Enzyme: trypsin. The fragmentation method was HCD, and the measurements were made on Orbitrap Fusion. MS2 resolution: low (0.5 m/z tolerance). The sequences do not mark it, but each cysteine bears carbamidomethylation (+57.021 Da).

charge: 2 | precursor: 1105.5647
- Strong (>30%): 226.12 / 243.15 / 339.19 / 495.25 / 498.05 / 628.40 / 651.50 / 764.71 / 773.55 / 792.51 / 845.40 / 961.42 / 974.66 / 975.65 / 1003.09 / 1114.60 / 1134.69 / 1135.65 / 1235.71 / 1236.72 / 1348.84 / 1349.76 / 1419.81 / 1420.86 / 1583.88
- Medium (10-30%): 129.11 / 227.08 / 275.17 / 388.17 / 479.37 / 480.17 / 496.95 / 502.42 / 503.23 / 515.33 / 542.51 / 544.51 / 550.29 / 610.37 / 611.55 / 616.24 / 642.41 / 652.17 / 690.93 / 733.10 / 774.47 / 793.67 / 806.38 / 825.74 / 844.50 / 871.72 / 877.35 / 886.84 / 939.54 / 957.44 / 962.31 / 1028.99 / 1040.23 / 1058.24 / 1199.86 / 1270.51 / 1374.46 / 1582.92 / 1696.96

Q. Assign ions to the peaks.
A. 275.17 y3 +GAK, 550.29 y6 +TSS, 651.50 y7 +T, 764.71 y8 +L, 974.66 y10 +PL, 1134.69 y11 +C, 1235.71 y12 +T, 1348.84 y13 +L, 1419.81 y14 +A, 1582.92 y15 +Y, 961.42 y18^2 +PQL, 1040.23 y20^2 +GT, 515.33 b5, 628.40 b6 +L, 129.11 y1-H2O, 610.37 b6-H2O, 773.55 b7-H2O, 844.50 b8-H2O, 845.40 b8-NH3, 1135.65 y11 13C, 1349.76 y13 13C

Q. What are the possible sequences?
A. MGTPQLYALTCPLLTTSSGAK
ID confidence: 99%

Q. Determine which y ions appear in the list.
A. y3, y6, y7, y8, y10, y11, y12, y13, y14, y15, y18 and y20.

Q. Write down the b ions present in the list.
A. b5 and b6.